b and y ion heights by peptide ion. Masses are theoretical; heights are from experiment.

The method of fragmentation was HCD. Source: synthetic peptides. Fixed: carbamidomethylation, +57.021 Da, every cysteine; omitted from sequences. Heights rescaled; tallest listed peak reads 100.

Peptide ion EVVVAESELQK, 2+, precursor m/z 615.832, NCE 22
147.113 10 y1
229.118 62 b2
275.171 5 y2
328.187 55 b3
388.255 5 y3
402.709 1 y7^2
427.255 20 b4
452.243 15 y8^2
498.292 9 b5
501.777 24 y9^2
517.298 7 y4
604.330 26 y5
627.335 4 b6
714.367 1 b7
733.373 39 y6
804.410 100 y7
903.478 54 y8
956.494 2 b9
1002.547 33 y9
1084.552 1 b10

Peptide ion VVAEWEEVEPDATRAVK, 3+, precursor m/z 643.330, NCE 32
147.113 9 y1
199.144 57 b2
246.181 2 y2
270.181 12 b3
317.218 1 y3
323.206 1 y6^2
399.224 6 b4
429.246 18 y8^2
473.319 2 y4
493.767 3 y9^2
543.301 4 y10^2
574.367 4 y5
585.303 2 b5
607.822 7 y11^2
645.404 19 y6
672.344 15 y12^2
714.346 2 b6
760.431 6 y7
765.383 27 y13^2
829.905 8 y14^2
843.388 4 b7
857.484 100 y8
865.423 44 y15^2
914.957 7 y16^2
986.527 37 y9
1085.595 24 y10
1214.638 17 y11
1343.680 10 y12

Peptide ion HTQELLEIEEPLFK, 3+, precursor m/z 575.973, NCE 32
147.113 10 y1
239.114 7 b2
248.611 4 b4^2
252.663 2 y4^2
294.181 24 y2
305.153 7 b5^2
361.695 4 b6^2
367.172 9 b3
407.265 4 y3
426.217 2 b7^2
438.247 7 y7^2
496.215 76 b4
504.318 74 y4
609.299 100 b5
633.361 24 y5
722.383 51 b6
744.403 12 y12^2
762.403 69 y6
851.426 64 b7
875.487 51 y7
964.510 5 b8
1004.530 36 y8
1222.595 2 b10

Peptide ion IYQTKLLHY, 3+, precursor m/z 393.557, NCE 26
182.081 5 y1
277.155 2 b2
319.140 9 y2
387.729 2 y6^2
432.224 3 y3
451.758 14 y7^2
533.290 100 y8^2
545.308 5 y4
634.356 2 b5
673.403 4 y5
747.440 3 b6
774.451 21 y6
902.509 2 y7

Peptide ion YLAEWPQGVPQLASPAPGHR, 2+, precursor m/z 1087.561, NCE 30
175.119 5 y1
277.155 16 b2
348.192 13 b3
466.252 15 y4
477.234 16 b4
565.807 1 y11^2
634.342 15 y6
663.314 10 b5
721.374 13 y7
756.408 17 y15^2
760.366 2 b6
792.411 10 y8
849.447 9 y16^2
905.495 6 y9
945.446 3 b8
1044.515 8 b9
1130.607 100 y11
1229.675 5 y12
1286.696 11 y13
1414.755 3 y14
1511.808 48 y15
1697.887 1 y16